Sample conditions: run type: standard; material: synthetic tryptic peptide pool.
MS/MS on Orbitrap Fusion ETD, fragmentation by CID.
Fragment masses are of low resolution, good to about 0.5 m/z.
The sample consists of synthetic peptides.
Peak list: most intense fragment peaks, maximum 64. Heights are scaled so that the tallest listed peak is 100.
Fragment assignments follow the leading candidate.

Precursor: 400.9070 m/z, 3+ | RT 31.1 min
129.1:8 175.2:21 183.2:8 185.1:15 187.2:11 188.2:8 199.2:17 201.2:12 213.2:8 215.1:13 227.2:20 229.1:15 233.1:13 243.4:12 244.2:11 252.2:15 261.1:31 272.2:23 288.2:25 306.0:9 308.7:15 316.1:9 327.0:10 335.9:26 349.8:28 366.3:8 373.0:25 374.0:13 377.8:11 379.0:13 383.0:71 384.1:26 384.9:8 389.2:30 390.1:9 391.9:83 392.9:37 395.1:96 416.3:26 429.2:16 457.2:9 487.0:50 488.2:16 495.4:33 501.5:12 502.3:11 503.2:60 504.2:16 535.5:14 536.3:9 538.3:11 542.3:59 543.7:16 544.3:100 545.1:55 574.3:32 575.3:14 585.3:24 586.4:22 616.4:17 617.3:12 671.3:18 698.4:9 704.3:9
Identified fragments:
y1: 175.2
a2: 201.2
b2: 229.1
y2: 288.2
y5++: 308.7
b6++: 349.8
p-H2O+++: 395.1
y3: 416.3
y8++: 487.0
y4: 503.2
y4 13C: 504.2
b5: 585.3
y5: 616.4
b6: 698.4
Peptide call: DLKVELSQLR, probability 0.99
Modifications: none
Molecular formula: C52H93N15O17
Calculated monoisotopic mass: 1199.6874 Da
Mass error: +9.8 ppm
Intensity explained: 28%
Cleavage: one end was not made by the enzyme